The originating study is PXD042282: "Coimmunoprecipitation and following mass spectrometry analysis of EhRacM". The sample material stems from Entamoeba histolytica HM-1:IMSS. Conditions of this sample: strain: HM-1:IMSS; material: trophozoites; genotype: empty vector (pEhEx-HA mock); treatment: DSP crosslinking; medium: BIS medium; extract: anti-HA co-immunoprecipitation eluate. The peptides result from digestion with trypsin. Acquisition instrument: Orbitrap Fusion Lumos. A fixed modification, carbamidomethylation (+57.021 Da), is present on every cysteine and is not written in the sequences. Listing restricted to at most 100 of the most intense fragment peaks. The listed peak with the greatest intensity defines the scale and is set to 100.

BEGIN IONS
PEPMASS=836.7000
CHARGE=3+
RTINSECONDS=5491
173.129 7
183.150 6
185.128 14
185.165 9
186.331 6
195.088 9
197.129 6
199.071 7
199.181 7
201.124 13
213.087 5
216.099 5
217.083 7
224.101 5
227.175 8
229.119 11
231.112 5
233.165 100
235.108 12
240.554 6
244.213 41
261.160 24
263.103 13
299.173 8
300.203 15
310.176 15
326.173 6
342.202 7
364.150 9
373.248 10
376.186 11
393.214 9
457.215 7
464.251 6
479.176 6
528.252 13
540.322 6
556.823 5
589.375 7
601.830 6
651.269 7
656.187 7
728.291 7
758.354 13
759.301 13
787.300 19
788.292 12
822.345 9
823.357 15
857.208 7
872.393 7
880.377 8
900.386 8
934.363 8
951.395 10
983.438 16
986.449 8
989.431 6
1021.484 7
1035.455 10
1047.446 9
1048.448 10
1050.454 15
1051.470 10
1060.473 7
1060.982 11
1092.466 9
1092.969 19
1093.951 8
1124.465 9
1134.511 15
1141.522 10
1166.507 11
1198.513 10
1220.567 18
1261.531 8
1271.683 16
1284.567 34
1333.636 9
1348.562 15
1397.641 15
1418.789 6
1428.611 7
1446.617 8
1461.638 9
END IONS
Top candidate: IFDTDFNGHISFYEFM[+15.9949]AM[+15.9949]YK
Probability correct: 99%
Alternatives: -
Modified residues: oxidation on M16 and oxidation on M18
Molecular formula: C117H158N24O34S2
Monoisotopic mass: 2507.0814 Da
Precursor mass error: -1.3 ppm
Bonds covered: 10 of 19
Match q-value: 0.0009
Source protein: EF-hand calcium-binding domain containing protein (EHI_060740, C4MBE2)
Protein positions: 102-121
Protein's organism: Entamoeba histolytica
Observed mass: 2507.078 Da
Fragment annotation: 233.165 is a2, 261.160 is b2, 310.176 is y2, 364.150 is FDT internal, 376.186 is b3, 393.214 is y3-CH4SO, 457.215 is y3, 464.251 is y4-CH4SO, 479.176 is FDTD internal, 528.252 is y4, 758.354 is y6-CH4SO, 822.345 is y6, 934.363 is y7-NH3, 951.395 is y7, 1047.446 is b9, 1048.448 is b9 isotope, 1050.454 is y8-CH4SO, 1092.466 is y18-CH4SO++, 1092.969 is y18-CH4SO++ isotope, 1124.465 is y18++, 1261.531 is y9, 1284.567 is y10-CH4SO, 1348.562 is y10, 1397.641 is y11-CH4SO, 1461.638 is y11